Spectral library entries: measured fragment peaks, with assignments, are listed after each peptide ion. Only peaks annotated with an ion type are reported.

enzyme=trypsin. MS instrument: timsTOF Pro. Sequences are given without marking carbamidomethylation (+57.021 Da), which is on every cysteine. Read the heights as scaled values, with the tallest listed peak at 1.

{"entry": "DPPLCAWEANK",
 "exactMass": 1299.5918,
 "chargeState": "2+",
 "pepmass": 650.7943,
 "peaks": [[310.140, 0.196, "b3"], [544.753, 0.439, "y9 2+"], [593.285, 1.000, "y10 2+"], [642.276, 0.120, "precursor-NH3 2+"], [647.305, 0.391, "y5"], [718.343, 0.413, "y6"], [757.323, 0.107, "internal PLCAWE"], [840.361, 0.125, "b7"], [861.347, 0.171, "y7-NH3"], [878.375, 0.655, "y7"], [969.398, 0.122, "b8"], [991.464, 0.247, "y8"], [1088.510, 0.962, "y9"]]}
P(correct): 99%

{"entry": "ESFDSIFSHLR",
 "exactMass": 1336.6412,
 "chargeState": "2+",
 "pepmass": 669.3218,
 "peaks": [[288.203, 0.051, "y2"], [330.182, 0.023, "y5 2+"], [350.128, 0.100, "internal SFD"], [425.259, 0.169, "y3"], [430.239, 0.083, "y7 2+"], [461.162, 0.084, "b4-H2O"], [479.174, 0.061, "b4"], [512.288, 0.401, "y4"], [548.195, 0.174, "b5-H2O"], [552.274, 0.033, "y9-H2O 2+"], [561.282, 0.085, "y9 2+"], [566.204, 0.059, "b5"], [641.347, 0.039, "y5-H2O"], [642.325, 0.025, "y5-NH3"], [659.355, 1.000, "y5"], [660.315, 0.065, "precursor-H2O 2+"], [660.815, 0.174, "precursor-NH3 2+"], [661.271, 0.030, "b6-H2O"], [772.438, 0.312, "y6"], [841.454, 0.024, "y7-H2O"], [859.467, 0.386, "y7"], [956.482, 0.023, "y8-H2O"], [957.461, 0.025, "y8-NH3"], [974.494, 0.554, "y8"], [1103.548, 0.023, "y9-H2O"], [1121.561, 0.065, "y9"]]}
P(correct): 99%

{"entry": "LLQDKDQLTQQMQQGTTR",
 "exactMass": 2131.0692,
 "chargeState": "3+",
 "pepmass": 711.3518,
 "peaks": [[336.669, 0.049, "y6-H2O 2+"], [355.228, 0.049, "b3"], [358.169, 0.074, "internal TQQ"], [377.205, 0.102, "y3"], [434.231, 0.405, "y4"], [470.255, 0.084, "b4"], [475.227, 0.142, "y8 2+"], [487.207, 0.068, "internal QDKD"], [528.288, 0.149, "b9 2+"], [530.249, 0.102, "y9-H2O 2+"], [530.746, 0.121, "y9-NH3 2+"], [545.266, 0.051, "y5-NH3"], [562.290, 0.420, "y5"], [583.316, 0.074, "b10-H2O 2+"], [589.774, 0.104, "y10 2+"], [592.309, 0.065, "b10 2+"], [598.345, 0.051, "b5"], [646.317, 0.087, "y11 2+"], [647.841, 0.078, "b11-NH3 2+"], [656.340, 0.138, "b11 2+"], [656.841, 0.172, "b11 2+ isotope"], [673.328, 0.176, "y6-NH3"], [690.345, 1.000, "y6"], [701.338, 0.117, "y12-H2O 2+"], [713.366, 0.114, "b6"], [821.381, 0.752, "y7"], [824.401, 0.115, "b7-NH3"], [841.426, 0.258, "b7"], [849.920, 0.131, "b14 2+"], [889.425, 0.061, "y15 2+"], [932.415, 0.099, "y8-NH3"], [944.937, 0.255, "y16-NH3 2+"], [949.442, 0.548, "y8"], [953.450, 0.299, "y16 2+"], [954.517, 0.291, "b8"], [1009.990, 0.065, "y17 2+"], [1010.496, 0.152, "y17 2+ isotope"], [1055.567, 0.091, "b9"], [1060.469, 0.066, "y9-NH3"], [1077.498, 0.251, "y9"], [1165.606, 0.055, "b10-H2O"], [1183.627, 0.064, "b10"]]}
P(correct): 99%